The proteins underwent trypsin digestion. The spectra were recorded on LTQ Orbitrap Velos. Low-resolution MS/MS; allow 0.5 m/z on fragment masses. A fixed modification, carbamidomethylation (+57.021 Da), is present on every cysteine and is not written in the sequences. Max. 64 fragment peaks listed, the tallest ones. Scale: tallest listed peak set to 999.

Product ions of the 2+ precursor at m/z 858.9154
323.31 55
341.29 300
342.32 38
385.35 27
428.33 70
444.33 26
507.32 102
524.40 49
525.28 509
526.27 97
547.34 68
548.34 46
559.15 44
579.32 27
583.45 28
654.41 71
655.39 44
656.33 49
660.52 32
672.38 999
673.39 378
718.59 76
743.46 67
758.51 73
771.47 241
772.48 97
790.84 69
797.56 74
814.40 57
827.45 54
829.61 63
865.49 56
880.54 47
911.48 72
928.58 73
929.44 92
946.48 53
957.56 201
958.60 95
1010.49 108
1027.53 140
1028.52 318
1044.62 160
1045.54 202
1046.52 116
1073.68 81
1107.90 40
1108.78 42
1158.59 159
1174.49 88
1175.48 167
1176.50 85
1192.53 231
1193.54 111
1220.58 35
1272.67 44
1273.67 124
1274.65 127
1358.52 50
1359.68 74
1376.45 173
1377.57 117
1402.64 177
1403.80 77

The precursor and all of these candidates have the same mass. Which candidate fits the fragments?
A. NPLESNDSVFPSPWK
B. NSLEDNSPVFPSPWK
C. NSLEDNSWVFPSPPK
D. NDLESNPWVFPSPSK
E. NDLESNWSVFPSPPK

Answer: C
For the b and y ions, the match counts are 2 for A, 10 for B, 18 for C, 5 for D and 14 for E.

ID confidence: 99%
Peak annotations:
341.29 y(3)
428.33 y(4)
525.28 y(5)
672.38 y(6)
771.47 y(7)
957.56 y(8)
1044.62 y(9)
1158.59 y(10)
1273.67 y(11)
1402.64 y(12)
758.51 y(13)++
444.33 b(4)
559.15 b(5)
946.48 b(8)
1045.54 b(9)
1192.53 b(10)
323.31 y(3)-H2O
507.32 y(5)-H2O
654.41 y(6)-H2O
656.33 b(6)-NH3
929.44 b(8)-NH3
1028.52 b(9)-NH3
1174.49 b(10)-H2O
1175.48 b(10)-NH3
1272.67 b(11)-NH3
1359.68 b(12)-NH3
1027.53 y(9)-NH3 or b(9)-H2O
526.27 y(5) iso1
772.48 y(7) iso1
958.60 y(8) iso1
1046.52 b(9) iso1
1176.50 b(10)-NH3 iso1
1193.54 b(10) iso1
1403.80 y(12) iso1